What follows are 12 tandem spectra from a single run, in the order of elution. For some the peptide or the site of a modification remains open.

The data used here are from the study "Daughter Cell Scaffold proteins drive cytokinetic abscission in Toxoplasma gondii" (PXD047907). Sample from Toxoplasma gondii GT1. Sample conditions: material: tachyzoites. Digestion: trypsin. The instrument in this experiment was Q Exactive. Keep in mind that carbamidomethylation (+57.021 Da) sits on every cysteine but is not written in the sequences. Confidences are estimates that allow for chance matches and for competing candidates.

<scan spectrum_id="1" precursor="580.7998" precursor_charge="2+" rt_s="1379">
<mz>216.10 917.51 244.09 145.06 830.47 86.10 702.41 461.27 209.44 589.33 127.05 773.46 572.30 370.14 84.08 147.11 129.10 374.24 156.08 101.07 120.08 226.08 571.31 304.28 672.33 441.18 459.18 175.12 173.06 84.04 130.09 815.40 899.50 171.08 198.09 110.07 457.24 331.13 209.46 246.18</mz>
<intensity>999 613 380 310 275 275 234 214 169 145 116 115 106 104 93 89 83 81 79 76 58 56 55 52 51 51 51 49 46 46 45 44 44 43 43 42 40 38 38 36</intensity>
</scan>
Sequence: no peptide assigned
Neutral mass: 1159.585 Da

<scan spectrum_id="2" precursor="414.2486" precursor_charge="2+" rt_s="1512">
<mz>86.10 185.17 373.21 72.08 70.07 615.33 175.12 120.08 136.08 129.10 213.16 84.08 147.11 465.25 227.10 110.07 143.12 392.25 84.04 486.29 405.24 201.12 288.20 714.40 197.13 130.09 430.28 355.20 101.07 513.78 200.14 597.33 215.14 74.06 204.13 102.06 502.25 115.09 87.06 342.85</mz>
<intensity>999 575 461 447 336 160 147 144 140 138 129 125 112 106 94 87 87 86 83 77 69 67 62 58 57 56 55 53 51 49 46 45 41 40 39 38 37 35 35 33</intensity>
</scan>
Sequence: LVELPEK (prob. 90%)
Mass error: +3.2 ppm
Explained intensity: 72%
Protein match: DNA helicase (TGGT1_219700, S7V296)
Neutral mass: 826.483 Da
Marked peaks: 147.11 y1; 373.21 y3; 486.29 y4; 615.33 y5; 714.40 y6; 213.16 b2; 129.10 y1-H2O; 130.09 y1-NH3; 597.33 y5-H2O; 185.17 a2; 227.10 int PE; 70.07 imm(P); 72.08 imm(V); 84.04 imm(E-H2O); 84.08 imm(K-NH3); 86.10 imm(L/I); 102.06 imm(E)

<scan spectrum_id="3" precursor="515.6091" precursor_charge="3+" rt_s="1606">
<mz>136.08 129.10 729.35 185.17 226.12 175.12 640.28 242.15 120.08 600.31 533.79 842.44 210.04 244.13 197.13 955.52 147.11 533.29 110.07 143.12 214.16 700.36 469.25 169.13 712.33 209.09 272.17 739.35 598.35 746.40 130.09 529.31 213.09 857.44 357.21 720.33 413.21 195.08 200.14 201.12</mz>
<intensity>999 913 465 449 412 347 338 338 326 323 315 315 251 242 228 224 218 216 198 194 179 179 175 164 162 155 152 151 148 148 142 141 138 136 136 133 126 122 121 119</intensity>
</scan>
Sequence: unassigned
Neutral mass: 1543.805 Da

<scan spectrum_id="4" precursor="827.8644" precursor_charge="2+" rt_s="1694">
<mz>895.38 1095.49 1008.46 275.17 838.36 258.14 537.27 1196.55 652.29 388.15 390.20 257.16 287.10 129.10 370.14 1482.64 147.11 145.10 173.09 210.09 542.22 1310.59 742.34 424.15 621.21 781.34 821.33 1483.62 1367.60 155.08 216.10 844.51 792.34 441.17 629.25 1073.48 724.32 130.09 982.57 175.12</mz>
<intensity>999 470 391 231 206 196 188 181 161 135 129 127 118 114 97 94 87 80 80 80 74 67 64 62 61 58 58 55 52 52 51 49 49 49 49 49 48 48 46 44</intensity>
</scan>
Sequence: no reliable match
Neutral mass: 1653.714 Da

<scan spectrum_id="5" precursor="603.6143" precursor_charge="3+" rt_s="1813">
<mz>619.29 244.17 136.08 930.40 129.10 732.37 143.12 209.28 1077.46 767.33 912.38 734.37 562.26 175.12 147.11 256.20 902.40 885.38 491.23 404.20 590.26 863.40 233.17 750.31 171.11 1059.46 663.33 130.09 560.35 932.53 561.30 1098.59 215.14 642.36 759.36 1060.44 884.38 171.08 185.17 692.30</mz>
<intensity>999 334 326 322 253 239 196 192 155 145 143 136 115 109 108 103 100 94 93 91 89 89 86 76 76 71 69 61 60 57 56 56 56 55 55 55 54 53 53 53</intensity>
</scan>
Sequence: unknown
Neutral mass: 1807.821 Da

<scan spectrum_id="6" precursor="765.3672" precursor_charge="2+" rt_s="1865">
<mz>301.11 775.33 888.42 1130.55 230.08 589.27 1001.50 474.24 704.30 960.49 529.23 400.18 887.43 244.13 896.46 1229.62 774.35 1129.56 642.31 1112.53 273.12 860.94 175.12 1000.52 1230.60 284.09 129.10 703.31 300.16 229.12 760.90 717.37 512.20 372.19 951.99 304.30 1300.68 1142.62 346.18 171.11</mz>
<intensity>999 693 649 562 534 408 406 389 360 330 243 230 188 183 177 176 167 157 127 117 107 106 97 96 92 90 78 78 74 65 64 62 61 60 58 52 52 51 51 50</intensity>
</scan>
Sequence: NDAVEIIANDQGNR selected as M+1 (prob. 90%)
Explained intensity: 51%
Neutral mass: 1528.720 Da (M+1 peak)
Marked peaks: 175.12 y1; 346.18 y3; 474.24 y4; 589.27 y5; 703.31 y6; 774.35 y7; 887.43 y8; 1000.52 y9; 1129.56 y10; 230.08 b2; 301.11 b3; 400.18 b4; 529.23 b5; 642.31 b6; 1112.53 y10-NH3; 284.09 b3-NH3; 273.12 a3; 372.19 a4; 171.11 int AV; 229.12 int VE; 300.16 int AVE

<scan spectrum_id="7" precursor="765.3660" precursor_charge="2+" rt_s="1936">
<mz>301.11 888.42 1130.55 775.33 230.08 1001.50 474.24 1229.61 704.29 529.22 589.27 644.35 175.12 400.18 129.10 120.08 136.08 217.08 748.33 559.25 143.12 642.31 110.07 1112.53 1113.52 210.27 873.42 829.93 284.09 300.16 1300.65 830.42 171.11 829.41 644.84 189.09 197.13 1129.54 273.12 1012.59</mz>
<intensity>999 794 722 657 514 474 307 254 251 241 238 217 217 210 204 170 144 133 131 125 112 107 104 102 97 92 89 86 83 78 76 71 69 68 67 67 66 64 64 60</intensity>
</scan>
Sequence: GAAEAEGRQQVEER (prob. 40%)
Neutral mass: 1528.717 Da
Marked peaks: 175.12 y1; 1001.50 y8; 1130.55 y9; 400.18 b5; 529.22 b6; 642.31 y5-H2O; 1112.53 y9-H2O; 1113.52 y9-NH3

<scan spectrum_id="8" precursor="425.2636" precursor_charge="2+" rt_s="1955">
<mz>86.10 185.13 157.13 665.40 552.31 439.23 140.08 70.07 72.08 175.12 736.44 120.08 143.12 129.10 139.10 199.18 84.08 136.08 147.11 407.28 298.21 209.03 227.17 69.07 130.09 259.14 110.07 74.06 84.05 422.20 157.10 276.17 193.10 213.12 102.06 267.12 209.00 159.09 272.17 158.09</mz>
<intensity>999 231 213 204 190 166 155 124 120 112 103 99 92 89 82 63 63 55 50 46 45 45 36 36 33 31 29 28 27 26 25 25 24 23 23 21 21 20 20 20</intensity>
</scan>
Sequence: IALLYTR (prob. 95%)
Mass error: +0.8 ppm
Explained intensity: 67%
Protein match: HEAT repeat-containing protein (TGGT1_305040, S7UI98)
Neutral mass: 848.513 Da
Marked peaks: 175.12 y1; 276.17 y2; 439.23 y3; 552.31 y4; 665.40 y5; 736.44 y6; 185.13 b2; 298.21 b3; 158.09 y1-NH3; 259.14 y2-NH3; 422.20 y3-NH3; 157.13 a2; 199.18 int LL-CO; 227.17 int LL; 74.06 imm(T); 86.10 imm(L/I); 136.08 imm(Y)

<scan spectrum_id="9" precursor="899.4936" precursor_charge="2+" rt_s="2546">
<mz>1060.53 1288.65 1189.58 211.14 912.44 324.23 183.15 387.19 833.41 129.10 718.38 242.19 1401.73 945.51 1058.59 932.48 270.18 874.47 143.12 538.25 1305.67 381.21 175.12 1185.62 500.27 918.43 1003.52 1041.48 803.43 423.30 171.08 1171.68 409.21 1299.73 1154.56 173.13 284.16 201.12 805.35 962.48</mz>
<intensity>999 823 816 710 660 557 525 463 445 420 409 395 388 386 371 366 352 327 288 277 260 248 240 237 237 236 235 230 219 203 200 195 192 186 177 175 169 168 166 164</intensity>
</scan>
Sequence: SVPIIVEGAVDASGQSLR (prob. 99%)
Mass error: +5.2 ppm
Explained intensity: 40%
Protein match: Toxolysin TLN4 (TGGT1_206510, S7UUS1)
Neutral mass: 1796.973 Da
Marked peaks: 175.12 y1; 718.38 y7; 833.41 y8; 932.48 y9; 1003.52 y10; 1060.53 y11; 1189.58 y12; 1288.65 y13; 1401.73 y14; 284.16 b3; 324.23 int PII; 423.30 int VPII

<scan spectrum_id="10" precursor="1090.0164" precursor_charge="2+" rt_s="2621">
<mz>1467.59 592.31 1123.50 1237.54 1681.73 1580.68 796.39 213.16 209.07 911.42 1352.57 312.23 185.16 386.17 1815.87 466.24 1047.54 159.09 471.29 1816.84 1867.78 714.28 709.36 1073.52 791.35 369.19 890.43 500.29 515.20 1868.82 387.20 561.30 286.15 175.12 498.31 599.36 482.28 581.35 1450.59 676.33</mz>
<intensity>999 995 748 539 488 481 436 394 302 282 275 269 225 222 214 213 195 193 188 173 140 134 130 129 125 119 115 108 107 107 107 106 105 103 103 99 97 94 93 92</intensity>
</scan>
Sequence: unknown
Neutral mass: 2178.018 Da

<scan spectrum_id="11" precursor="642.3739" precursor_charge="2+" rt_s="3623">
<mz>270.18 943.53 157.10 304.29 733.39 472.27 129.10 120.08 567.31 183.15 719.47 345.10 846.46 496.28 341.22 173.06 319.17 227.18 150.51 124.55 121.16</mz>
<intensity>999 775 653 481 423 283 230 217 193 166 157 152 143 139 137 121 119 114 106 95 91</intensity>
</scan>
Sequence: unknown
Neutral mass: 1282.733 Da

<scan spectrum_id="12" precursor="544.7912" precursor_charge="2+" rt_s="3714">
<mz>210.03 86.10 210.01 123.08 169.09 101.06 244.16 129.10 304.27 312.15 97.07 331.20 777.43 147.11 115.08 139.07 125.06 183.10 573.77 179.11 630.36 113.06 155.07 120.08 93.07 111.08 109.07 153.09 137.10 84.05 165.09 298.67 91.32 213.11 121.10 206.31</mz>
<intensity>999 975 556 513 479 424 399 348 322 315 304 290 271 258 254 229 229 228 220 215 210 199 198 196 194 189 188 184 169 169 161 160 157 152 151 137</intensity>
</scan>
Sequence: unidentified
Neutral mass: 1087.568 Da